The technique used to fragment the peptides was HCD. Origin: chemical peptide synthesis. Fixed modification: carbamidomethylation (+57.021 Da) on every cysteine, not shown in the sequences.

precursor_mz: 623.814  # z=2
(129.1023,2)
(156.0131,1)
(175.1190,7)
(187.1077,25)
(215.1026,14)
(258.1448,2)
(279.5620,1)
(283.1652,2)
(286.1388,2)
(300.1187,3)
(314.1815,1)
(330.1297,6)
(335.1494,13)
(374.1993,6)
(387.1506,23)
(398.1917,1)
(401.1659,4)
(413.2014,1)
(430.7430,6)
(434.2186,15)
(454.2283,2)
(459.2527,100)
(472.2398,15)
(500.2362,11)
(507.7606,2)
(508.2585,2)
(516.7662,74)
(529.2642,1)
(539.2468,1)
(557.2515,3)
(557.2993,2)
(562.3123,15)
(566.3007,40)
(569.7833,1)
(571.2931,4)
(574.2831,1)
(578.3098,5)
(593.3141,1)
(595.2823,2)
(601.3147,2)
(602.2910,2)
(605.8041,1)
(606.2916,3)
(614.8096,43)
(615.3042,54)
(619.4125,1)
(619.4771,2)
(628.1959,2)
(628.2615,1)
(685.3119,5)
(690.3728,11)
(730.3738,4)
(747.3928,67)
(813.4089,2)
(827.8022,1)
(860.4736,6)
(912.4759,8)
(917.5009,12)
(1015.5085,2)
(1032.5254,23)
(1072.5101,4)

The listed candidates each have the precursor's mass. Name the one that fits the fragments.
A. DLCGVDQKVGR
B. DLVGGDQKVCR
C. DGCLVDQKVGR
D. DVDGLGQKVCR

It's D: DVDGLGQKVCR. Looking at matched b and y ions, we get 3 for A, 11 for B, 3 for C and 23 for D.

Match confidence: secure, 99%
Assignments:
- 175.1190: y1
- 187.1077: a2
- 215.1026: b2
- 286.1388: int DGL
- 314.1815: int GQK
- 330.1297: b3
- 335.1494: y2
- 374.1993: y6²⁺
- 387.1506: b4
- 430.7430: y7²⁺
- 434.2186: y3
- 459.2527: y8²⁺
- 472.2398: a5
- 500.2362: b5
- 507.7606: y9-H2O²⁺
- 516.7662: y9²⁺
- 529.2642: a6
- 539.2468: b6-H2O
- 557.2515: b6
- 557.2993: y10-H2O²⁺
- 562.3123: y4
- 566.3007: y10²⁺
- 614.8096: parent-H2O²⁺
- 615.3042: parent-NH3²⁺
- 685.3119: b7
- 690.3728: y5
- 747.3928: y6
- 813.4089: b8
- 860.4736: y7
- 912.4759: b9
- 917.5009: y8
- 1032.5254: y9
- 1072.5101: b10